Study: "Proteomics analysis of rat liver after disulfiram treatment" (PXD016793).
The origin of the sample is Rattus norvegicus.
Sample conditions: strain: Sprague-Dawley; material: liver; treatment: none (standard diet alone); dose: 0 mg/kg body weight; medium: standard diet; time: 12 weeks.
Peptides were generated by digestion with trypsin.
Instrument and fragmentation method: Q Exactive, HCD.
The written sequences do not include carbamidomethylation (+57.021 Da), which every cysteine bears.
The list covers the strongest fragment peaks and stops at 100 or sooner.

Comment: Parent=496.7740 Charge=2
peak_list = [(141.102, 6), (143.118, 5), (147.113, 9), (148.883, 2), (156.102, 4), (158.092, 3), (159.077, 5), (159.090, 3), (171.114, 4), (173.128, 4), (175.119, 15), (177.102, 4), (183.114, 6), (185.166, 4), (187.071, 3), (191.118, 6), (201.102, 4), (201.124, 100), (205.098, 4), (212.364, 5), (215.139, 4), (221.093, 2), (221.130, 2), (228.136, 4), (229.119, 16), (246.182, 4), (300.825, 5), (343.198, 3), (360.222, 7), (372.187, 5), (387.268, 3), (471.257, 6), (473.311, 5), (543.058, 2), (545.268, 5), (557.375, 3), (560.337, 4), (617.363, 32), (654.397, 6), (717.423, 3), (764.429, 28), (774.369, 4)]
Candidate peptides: {"DLFGSLNVK": 0.99}
Mods: none
Calculated mass: 991.5338 Da
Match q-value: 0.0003
Observed mass: 991.533 Da
Ion assignments:
147.113	y1
246.182	y2
360.222	y3
473.311	y4
560.337	y5
617.363	y6
764.429	y7
229.119	b2
343.198	y3-NH3
201.124	a2
177.102	int(FG-CO)
205.098	int(FG)
228.136	int(LN)
372.187	int(GSLN)